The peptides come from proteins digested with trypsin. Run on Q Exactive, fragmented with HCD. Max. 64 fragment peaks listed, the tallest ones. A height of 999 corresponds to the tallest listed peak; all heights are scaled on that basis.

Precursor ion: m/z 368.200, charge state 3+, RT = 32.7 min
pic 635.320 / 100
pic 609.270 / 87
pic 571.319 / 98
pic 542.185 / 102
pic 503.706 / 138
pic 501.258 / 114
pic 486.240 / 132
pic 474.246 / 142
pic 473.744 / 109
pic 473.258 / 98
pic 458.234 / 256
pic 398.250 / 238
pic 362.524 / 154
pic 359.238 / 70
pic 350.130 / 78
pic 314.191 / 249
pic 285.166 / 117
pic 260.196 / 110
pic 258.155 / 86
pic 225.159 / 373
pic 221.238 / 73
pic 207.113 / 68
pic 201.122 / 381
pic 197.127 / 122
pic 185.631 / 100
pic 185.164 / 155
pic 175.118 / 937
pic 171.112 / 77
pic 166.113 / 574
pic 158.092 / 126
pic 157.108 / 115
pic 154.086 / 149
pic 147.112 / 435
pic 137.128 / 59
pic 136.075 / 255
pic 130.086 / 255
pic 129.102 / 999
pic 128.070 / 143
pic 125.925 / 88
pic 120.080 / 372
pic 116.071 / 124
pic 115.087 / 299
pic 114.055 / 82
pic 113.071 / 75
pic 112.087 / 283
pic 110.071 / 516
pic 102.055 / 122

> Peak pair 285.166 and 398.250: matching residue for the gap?
A gap of 113.084 fits leucine or isoleucine (L/I), residue mass 113.084.

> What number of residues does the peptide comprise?
The peptide is 9 residues long.

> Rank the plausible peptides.
RQICVGDRR
Certainty: confident, 99%

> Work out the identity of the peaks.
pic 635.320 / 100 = n/a
pic 609.270 / 87 = n/a
pic 571.319 / 98 = n/a
pic 542.185 / 102 = n/a
pic 503.706 / 138 = n/a
pic 501.258 / 114 = b4
pic 486.240 / 132 = y4-NH3
pic 474.246 / 142 = n/a
pic 473.744 / 109 = y8^2
pic 473.258 / 98 = n/a
pic 458.234 / 256 = n/a
pic 398.250 / 238 = b3
pic 362.524 / 154 = prec-NH3^3
pic 359.238 / 70 = n/a
pic 350.130 / 78 = n/a
pic 314.191 / 249 = y2-NH3
pic 285.166 / 117 = b2
pic 260.196 / 110 = n/a
pic 258.155 / 86 = n/a
pic 225.159 / 373 = n/a
pic 221.238 / 73 = n/a
pic 207.113 / 68 = n/a
pic 201.122 / 381 = n/a
pic 197.127 / 122 = n/a
pic 185.631 / 100 = n/a
pic 185.164 / 155 = n/a
pic 175.118 / 937 = y1
pic 171.112 / 77 = n/a
pic 166.113 / 574 = y2^2
pic 158.092 / 126 = y1-NH3
pic 157.108 / 115 = y1-H2O
pic 154.086 / 149 = n/a
pic 147.112 / 435 = n/a
pic 137.128 / 59 = n/a
pic 136.075 / 255 = n/a
pic 130.086 / 255 = n/a
pic 129.102 / 999 = n/a
pic 128.070 / 143 = n/a
pic 125.925 / 88 = n/a
pic 120.080 / 372 = n/a
pic 116.071 / 124 = n/a
pic 115.087 / 299 = n/a
pic 114.055 / 82 = n/a
pic 113.071 / 75 = n/a
pic 112.087 / 283 = Imm-R-NH3
pic 110.071 / 516 = n/a
pic 102.055 / 122 = n/a